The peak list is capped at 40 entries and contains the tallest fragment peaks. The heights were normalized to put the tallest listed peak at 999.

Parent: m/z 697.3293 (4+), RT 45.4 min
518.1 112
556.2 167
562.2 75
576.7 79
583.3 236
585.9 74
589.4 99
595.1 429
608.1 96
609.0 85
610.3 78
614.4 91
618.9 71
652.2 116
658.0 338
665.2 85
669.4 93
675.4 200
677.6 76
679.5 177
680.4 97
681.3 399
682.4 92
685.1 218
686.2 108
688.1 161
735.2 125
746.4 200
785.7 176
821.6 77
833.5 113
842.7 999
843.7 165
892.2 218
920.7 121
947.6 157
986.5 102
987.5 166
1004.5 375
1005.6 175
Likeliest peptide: YKDAVKGEPYYPGTNVGNSYGYSEK 90%
Elemental formula: C126H180N30O42; Monoisotopic mass: 2785.2871 Da; Precursor mass error: +0.3 ppm; Order taken from the database: Y1-Y11, P12-T14, N18-S19, G21-K25
Marked peaks: 583.3 is y5 | 746.4 is y6 | 947.6 is y8 | 1004.5 is y9 | 658.0 is b11++ | 785.7 is b14++ | 842.7 is b15++ | 562.2 is b15+++ | 892.2 is b16++ | 595.1 is b16+++ | 920.7 is b17++ | 681.3 is b19+++ | 987.5 is y9-NH3 | 833.5 is y7 or b15-H2O++ | 1005.6 is y9 M+1

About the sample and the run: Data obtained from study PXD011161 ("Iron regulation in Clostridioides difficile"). In terms of species, the sample is from Clostridioides difficile 050-P50-2011. Sample conditions: material: cells (cytoplasmic proteome); genotype: wild type; treatment: low iron; dose: 0.2 µM iron; time: exponential growth phase; medium: Clostridium difficile minimal medium (CDMM). Proteolytic enzyme: trypsin. Run on LTQ Orbitrap Elite, fragmented with CID. Fragments were measured at unit resolution, so match them within 0.5 m/z.